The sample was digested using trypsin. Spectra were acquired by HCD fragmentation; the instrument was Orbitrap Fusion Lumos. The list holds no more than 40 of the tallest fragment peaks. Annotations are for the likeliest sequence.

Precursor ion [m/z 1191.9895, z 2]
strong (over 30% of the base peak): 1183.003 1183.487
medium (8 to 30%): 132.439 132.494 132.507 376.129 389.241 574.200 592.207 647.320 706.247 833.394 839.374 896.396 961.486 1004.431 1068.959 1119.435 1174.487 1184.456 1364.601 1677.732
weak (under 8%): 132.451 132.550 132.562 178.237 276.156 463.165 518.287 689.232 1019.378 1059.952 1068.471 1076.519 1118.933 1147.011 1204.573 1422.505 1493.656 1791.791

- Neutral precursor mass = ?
  In daltons, 2381.964, from (m/z − 1.00728) × 2.

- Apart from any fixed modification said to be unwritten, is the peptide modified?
  Yes. The peptide carries the following: carbamidomethylation on C1 and carbamidomethylation on C10.

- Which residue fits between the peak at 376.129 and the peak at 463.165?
  gap=87.036; residue=serine (S); residue mass=87.032

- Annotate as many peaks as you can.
  276.16 [y2 +EK], 389.24 [y3 +L], 518.29 [y4 +E], 647.32 [y5 +E], 833.39 [y7 +GE], 961.49 [y8 +K], 1076.52 [y9 +D], 1204.57 [y10 +Q], 1364.60 [y11 +C(+57.02)], 1493.66 [y12 +E], 1677.73 [y14 +PS], 839.37 [y14^2], 1791.79 [y15 +N], 896.40 [y15^2], 1004.43 [y17^2 +SE], 1068.47 [y18^2 +Q], 376.13 [b3 +C(+57.02)SQ], 463.17 [b4 +S], 592.21 [b5 +E], 706.25 [b6 +N], 1019.38 [b9 +PSE], 1422.51 [b12 +C(+57.02)QD], 1118.93 [b19^2], 1059.95 [y18-NH3^2], 574.20 [b5-H2O], 689.23 [b6-NH3], 1183.00 [prec-H2O^2], 1183.49 [prec-NH3^2], 1119.44 [b19^2+i]

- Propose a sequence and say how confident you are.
  C(+57.02)SQSENPSEC(+57.02)QDKGEEELEK
Certainty: confident

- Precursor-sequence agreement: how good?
  The m/z should be 1191.9867 in theory, so the error is +2.4 ppm.

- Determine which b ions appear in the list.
  b3, b4, b5, b6, b9, b12 and b19.